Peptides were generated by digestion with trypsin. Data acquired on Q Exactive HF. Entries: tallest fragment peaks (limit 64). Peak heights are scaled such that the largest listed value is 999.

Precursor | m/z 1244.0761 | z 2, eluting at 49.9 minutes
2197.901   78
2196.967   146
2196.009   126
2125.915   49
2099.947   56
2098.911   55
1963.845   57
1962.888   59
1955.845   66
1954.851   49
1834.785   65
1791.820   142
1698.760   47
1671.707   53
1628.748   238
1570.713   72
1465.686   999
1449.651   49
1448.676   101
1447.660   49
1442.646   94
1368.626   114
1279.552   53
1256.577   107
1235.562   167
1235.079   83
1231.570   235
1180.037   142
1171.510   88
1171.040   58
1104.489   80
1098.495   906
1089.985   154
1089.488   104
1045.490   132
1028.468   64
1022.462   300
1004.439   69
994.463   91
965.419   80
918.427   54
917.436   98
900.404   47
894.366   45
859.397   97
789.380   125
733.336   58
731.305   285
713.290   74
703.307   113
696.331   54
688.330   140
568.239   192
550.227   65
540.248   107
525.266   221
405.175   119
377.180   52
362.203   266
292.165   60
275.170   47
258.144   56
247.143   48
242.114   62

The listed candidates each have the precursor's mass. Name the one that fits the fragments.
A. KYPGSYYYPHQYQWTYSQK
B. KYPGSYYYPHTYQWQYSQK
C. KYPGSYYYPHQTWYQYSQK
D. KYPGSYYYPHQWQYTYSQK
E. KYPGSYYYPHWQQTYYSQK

Choice E (KYPGSYYYPHWQQTYYSQK). Matched ions (b and y): 22 for A, 22 for B, 22 for C, 26 for D and 30 for E.

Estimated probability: 0.99
Matched peaks:
m/z 275.170: y2
m/z 362.203: y3
m/z 525.266: y4
m/z 688.330: y5
m/z 789.380: y6
m/z 917.436: y7
m/z 1045.490: y8
m/z 1231.570: y9
m/z 1368.626: y10
m/z 1465.686: y11
m/z 733.336: y11^2
m/z 1628.748: y12
m/z 1791.820: y13
m/z 1954.851: y14
m/z 2098.911: y16
m/z 2196.009: y17
m/z 1098.495: y17^2
m/z 1180.037: y18^2
m/z 292.165: b2
m/z 696.331: b6
m/z 859.397: b7
m/z 1022.462: b8
m/z 1256.577: b10
m/z 1442.646: b11
m/z 1570.713: b12
m/z 1698.760: b13
m/z 900.404: b14^2
m/z 1962.888: b15
m/z 2125.915: b16
m/z 1171.040: b18^2
m/z 258.144: y2-NH3
m/z 1028.468: y8-NH3
m/z 1447.660: y11-H2O
m/z 1448.676: y11-NH3
m/z 1089.488: y17-H2O^2
m/z 1089.985: y17-NH3^2
m/z 1171.510: y18-NH3^2
m/z 1004.439: b8-H2O
m/z 994.463: a8
m/z 1235.079: p-H2O^2
m/z 1235.562: p-NH3^2
m/z 242.114: int. PGS
m/z 405.175: int. YPGS
m/z 568.239: int. PGSYY
m/z 731.305: int. PGSYYY
m/z 1955.845: y14 13C